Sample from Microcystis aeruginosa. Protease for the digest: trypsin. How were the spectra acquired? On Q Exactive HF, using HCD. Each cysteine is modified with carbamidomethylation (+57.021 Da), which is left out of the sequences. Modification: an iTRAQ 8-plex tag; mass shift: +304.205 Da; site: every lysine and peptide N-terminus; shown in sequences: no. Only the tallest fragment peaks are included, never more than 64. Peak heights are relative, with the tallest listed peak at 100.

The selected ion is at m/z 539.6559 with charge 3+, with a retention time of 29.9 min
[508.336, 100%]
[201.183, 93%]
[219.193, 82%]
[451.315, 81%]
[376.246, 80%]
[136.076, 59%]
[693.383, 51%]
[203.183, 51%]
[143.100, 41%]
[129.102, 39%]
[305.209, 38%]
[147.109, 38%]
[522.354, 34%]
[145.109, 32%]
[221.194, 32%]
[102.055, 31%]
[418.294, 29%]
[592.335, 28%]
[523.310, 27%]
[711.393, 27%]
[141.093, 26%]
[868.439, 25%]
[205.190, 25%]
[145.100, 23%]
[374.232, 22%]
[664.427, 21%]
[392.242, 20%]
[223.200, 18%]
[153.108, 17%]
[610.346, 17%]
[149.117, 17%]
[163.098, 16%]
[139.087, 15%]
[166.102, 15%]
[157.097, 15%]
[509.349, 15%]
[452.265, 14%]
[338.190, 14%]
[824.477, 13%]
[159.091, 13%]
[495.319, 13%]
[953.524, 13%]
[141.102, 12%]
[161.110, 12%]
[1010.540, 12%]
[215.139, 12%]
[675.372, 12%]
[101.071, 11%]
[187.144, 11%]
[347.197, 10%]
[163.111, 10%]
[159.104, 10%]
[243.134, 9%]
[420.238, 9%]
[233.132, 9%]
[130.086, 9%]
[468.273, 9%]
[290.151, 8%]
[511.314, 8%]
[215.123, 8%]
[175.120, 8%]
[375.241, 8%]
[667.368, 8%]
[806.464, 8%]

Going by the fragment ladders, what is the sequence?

Charge 3+ and m/z 539.6559 put the neutral mass of the precursor at 1615.946 Da.

y series, C-terminal end first, starting from the mass of water plus a proton (19.018):
y1 451.315: +432.297 = K(+304.21)
y2 508.336: +57.021 = G
y? 664.427: +156.091 = a gap that could be R, or G + V
From: last y ion; to: whole peptide (MH+); difference: 952.53 = a gap that this step does not resolve

Starting from a proton (1.007), the b series reads from the N-terminus:
b1 376.246: +375.239 = A with the terminal +304.21
b2 523.310: +147.064 = F
b3 610.346: +87.036 = S
b4 711.393: +101.047 = T
b5 824.477: +113.084 = L/I
b6 953.524: +129.047 = E
b7 1010.540: +57.016 = G
Delta (MH+ - H2O - last b): 588.40 = a gap that could be K(+304.21) + R

b 1010.540 plus y 508.336 differs from the neutral mass plus two protons by 99.08 = V

The peptide comes out as AFSTLEGVGK, calculated mass 1615.939 Da. Telling L from I takes more than these masses.

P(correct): 90%
Interpreted peaks: immonium E (102.055), intact tag (305.209), b1 (376.246), y1 (451.315), a2 (495.319), y2 (508.336), b2 (523.310), b3-H2O (592.335), b3 (610.346), y4 (664.427), b4-H2O (693.383), b4 (711.393), b5-H2O (806.464), b5 (824.477), b6 (953.524), b7 (1010.540)